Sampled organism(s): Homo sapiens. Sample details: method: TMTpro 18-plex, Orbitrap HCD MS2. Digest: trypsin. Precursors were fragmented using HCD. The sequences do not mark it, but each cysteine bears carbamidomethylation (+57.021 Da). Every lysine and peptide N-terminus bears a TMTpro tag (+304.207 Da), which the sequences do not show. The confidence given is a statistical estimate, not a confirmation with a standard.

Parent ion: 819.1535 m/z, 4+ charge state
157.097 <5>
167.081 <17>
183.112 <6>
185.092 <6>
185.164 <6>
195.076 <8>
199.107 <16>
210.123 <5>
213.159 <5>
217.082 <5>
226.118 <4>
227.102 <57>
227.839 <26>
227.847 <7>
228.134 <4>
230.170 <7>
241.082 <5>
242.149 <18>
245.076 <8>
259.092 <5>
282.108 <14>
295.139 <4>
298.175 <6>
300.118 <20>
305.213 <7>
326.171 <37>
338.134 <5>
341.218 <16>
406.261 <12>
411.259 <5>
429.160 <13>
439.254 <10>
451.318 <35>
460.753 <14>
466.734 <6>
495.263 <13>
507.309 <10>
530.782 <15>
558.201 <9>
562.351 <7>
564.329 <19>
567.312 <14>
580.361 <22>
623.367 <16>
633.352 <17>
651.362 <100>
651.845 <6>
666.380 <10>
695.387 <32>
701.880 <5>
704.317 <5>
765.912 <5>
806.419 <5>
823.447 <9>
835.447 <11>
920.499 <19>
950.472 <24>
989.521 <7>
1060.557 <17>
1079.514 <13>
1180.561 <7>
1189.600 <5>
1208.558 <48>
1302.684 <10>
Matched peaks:
- internal SP-CO, 157.097
- internal SP-H2O, 167.081
- internal SP, 185.092
- internal VL-CO, 185.164
- internal EP-CO, 199.107
- internal VL, 213.159
- internal DE-CO, 217.082
- internal PQ, 226.118
- internal EP, 227.102
- internal QV, 228.134
- internal EE-H2O, 241.082
- internal LQ, 242.149
- internal DE, 245.076
- internal EE, 259.092
- internal PSD-H2O, 282.108
- internal PSD, 300.118
- whole tag, 305.213
- internal PEV, 326.171
- internal VLQ, 341.218
- b1, 406.261
- internal PSDE, 429.160
- internal PEVL, 439.254
- y1, 451.318
- y5++, 460.753
- y6-H3PO4++, 495.263
- b2, 507.309
- y7-H3PO4++, 530.782
- internal PSDEE, 558.201
- y2-H2O, 562.351
- b3, 564.329
- internal PEVLQ, 567.312
- y2, 580.361
- a4, 623.367
- b4-H2O, 633.352
- b4, 651.362
- y9-H3PO4++, 651.845
- internal PEVLQV, 666.380
- y3, 695.387
- y4-NH3, 806.419
- y4, 823.447
- b6, 835.447
- y5, 920.499
- b7, 950.472
- y6-H3PO4, 989.521
- y7-H3PO4, 1060.557
- b8, 1079.514
- a9, 1180.561
- y8-H3PO4, 1189.600
- b9, 1208.558
- y9-H3PO4, 1302.684
Putative IDs:
  TTGSPSDEEPEVLQVLEAS[Phospho]PQDEK (99%)
Molecular formula: C124[13C]14H224N29[15N]4O55P
Calculated mass: 3272.5834 Da
Precursor mass error: +0.4 ppm
Share of listed intensity explained: 89%
Backbone bonds with an ion: 13 of 23
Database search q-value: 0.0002
Order not fixed by the main ion series: P5-S6, P10-S19